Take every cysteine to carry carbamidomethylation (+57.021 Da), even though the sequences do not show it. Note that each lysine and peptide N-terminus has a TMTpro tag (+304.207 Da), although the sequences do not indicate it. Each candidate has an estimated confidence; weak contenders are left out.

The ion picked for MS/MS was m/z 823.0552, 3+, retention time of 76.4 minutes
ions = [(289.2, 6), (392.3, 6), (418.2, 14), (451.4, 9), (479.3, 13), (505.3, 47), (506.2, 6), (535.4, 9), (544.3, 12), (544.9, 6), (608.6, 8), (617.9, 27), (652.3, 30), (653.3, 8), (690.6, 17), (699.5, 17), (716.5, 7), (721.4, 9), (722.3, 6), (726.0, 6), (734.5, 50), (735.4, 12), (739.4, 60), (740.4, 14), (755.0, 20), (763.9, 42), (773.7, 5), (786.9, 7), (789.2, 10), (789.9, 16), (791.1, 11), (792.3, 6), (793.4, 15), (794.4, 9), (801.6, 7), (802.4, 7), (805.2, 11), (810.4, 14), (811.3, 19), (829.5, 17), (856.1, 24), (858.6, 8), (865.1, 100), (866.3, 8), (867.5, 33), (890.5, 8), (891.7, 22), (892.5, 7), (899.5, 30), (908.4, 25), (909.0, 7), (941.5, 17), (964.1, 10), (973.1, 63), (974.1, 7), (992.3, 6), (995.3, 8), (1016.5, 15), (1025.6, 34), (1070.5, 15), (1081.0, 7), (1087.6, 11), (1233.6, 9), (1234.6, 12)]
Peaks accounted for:
- 289.2: y2
- 392.3: b1
- 418.2: y3
- 451.4: a2
- 479.3: b2
- 505.3: y4
- 506.2: y4 isotope
- 652.3: y5
- 653.3: y5 isotope
- 690.6: b11-H2O²⁺ or y11²⁺
- 699.5: b11²⁺
- 716.5: b5-H2O
- 721.4: y6-H2O
- 734.5: b5
- 735.4: b5 isotope
- 739.4: y6
- 740.4: y6 isotope
- 755.0: b12-H2O²⁺
- 763.9: b12²⁺
- 793.4: y7-NH3
- 794.4: y7-NH3 isotope
- 810.4: y7
- 829.5: b13²⁺
- 856.1: b14-H2O²⁺
- 865.1: b14²⁺
- 867.5: y15²⁺
- 899.5: b15-H2O²⁺
- 908.4: b15²⁺
- 941.5: y8
- 973.1: b16-H2O²⁺
- 995.3: y18²⁺
- 1016.5: b8
- 1025.6: b17²⁺
- 1070.5: y9
- 1081.0: b18-H2O²⁺
- 1087.6: b9
- 1233.6: y10
- 1234.6: b10
Assignment: SSPGTPGQAFYEMASFSENR (confident, 99%)
Chemical formula: C101[13C]7H160N26[15N]2O36S
Calculated mass: 2466.1446 Da
Backbone bonds with an ion: 14 of 19
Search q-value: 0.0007
Protein match: 1-phosphatidylinositol 4,5-bisphosphate phosphodiesterase delta-1 (PLCD1, P51178)
Organism: Homo sapiens
Neutral mass: 2466.144 Da
Peptide ends: one end was not made by the enzyme

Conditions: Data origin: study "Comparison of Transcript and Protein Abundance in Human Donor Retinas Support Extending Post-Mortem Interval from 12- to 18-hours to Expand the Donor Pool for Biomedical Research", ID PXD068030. Taxonomy: Homo sapiens. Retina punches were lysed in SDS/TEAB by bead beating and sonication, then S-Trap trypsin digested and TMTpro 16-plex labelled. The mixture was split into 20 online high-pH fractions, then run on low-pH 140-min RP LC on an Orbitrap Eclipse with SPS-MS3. Enzymatic digestion was performed using trypsin. These are CID spectra acquired on Orbitrap Eclipse. MS2 resolution: low (0.5 m/z tolerance).